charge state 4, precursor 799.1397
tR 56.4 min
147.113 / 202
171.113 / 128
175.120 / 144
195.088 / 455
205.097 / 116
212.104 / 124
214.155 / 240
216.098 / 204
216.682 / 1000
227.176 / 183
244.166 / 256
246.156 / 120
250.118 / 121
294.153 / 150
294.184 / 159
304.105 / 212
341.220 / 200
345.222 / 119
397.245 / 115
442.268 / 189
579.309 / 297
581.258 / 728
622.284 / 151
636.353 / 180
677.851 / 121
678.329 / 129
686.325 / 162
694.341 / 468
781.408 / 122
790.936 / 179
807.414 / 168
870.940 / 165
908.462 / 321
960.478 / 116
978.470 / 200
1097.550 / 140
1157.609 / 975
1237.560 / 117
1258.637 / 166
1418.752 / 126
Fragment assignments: y1 147.113, y2 294.184, y5 581.258, y6 694.341, y7 807.414, y8 908.462, b2 195.088, b3 294.153, b14-H2O²⁺ 781.408, b17-H2O²⁺ 960.478
Peptide candidates: {"GHVLFRPTVSQQQTC[Carbamidomethyl]PTC[Carbamidomethyl]STTLLN[Deamidated]GDFK": "85%"}
Modifications: carbamidomethylation on C15, carbamidomethylation on C18 and deamidation on N24
Chemical formula: C137H217N39O45S2
Calculated monoisotopic mass: 3192.5332 Da
Protein: Inter-alpha-trypsin inhibitor heavy chain H1 (ITIH1, Q0VCM5)
Protein positions: 225-252
Taxon: Bos taurus

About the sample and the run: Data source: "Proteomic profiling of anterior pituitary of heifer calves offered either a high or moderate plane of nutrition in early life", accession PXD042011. Sample species: Bos taurus. Digested with trypsin. Measured on Q Exactive HF (HCD).